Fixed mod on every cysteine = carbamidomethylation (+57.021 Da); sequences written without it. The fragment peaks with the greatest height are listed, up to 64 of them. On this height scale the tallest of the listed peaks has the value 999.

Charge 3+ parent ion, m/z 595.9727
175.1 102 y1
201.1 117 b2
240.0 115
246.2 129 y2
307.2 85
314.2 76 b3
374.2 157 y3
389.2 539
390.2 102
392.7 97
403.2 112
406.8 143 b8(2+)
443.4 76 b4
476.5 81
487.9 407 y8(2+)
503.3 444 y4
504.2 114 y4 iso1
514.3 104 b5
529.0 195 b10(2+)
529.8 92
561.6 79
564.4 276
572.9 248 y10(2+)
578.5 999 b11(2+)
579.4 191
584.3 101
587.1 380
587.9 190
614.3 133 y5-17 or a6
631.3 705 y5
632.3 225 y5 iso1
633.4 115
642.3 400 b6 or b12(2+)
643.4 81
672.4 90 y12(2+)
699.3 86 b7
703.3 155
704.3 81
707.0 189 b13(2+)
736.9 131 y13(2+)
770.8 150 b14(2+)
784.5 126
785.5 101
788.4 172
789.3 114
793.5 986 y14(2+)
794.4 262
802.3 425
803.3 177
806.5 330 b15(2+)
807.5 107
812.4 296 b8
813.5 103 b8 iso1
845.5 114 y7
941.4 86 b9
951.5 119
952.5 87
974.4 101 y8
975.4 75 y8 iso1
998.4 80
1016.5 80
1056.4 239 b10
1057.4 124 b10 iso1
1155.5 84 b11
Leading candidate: TVIEAQGIEDVQEQAR 99%
Modified residues: none
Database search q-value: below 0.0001
Precursor neutral mass: 1784.896 Da
Residues whose order the peaks leave open: T1-V2

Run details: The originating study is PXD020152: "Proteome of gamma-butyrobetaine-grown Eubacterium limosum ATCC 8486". Species sampled: Eubacterium limosum. Sample conditions: strain: ATCC 8486; genome: CP019962.1; material: cells; treatment: gamma-butyrobetaine as growth substrate; dose: 50 mM; medium: defined anaerobic low salt medium. Proteins were proteolysed with trypsin. The instrument used was Orbitrap Fusion. Fragments were measured at unit resolution, so match them within 0.5 m/z.